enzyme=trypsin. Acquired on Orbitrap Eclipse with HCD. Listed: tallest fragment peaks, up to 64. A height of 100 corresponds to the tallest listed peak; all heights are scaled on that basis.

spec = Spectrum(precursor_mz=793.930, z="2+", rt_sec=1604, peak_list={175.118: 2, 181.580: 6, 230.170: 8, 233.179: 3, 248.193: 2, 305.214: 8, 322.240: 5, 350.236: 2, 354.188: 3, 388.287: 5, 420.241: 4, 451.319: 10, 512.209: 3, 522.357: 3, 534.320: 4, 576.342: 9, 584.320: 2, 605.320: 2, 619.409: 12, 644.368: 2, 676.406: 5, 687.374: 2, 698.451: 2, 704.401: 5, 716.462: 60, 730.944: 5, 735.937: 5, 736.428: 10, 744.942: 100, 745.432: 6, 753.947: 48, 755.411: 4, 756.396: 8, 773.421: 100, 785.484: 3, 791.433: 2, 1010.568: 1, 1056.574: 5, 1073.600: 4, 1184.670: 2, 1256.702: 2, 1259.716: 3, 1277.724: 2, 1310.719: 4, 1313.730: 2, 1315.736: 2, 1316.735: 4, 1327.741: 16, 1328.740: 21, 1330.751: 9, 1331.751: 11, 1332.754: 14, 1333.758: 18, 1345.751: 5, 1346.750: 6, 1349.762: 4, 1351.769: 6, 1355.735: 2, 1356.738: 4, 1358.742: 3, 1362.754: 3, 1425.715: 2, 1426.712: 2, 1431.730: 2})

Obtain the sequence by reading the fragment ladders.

Neutral mass 1585.845 Da (precursor m/z 793.930, 2+).

y ladder, starting at 19.018 for water plus a proton, read from the C-terminus:
y1 451.319: +432.301 = K(+304.21)
y2 522.357: +71.038 = A
y3 619.409: +97.052 = P
y4 716.462: +97.053 = P
The whole peptide (MH+) lies 870.39 above the last y ion, matching residues not identified by this step

From a start of one proton (1.007), the b ions read from the N-terminal end:
b1 420.241: +419.234 = D with the terminal +304.21
b2 576.342: +156.101 = R
b3 704.401: +128.059 = Q

Joining the ladders at b 704.401 and y 716.462: 167.00 = S(+79.97)

For the matched peptide, (tmtpro)-DRQS(ph)PPAK(tmtpro), the calculated mass is 1585.847 Da.

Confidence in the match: 0.99
Peak identities: 305.214 (whole tag); 420.241 (b1); 451.319 (y1); 522.357 (y2); 576.342 (b2); 619.409 (y3); 676.406 (a3); 687.374 (b3-NH3); 698.451 (y4-H2O); 704.401 (b3); 716.462 (y4); 744.942 (precursor-H3PO4 2+); 773.421 (b4-H3PO4); 785.484 (y5-H3PO4)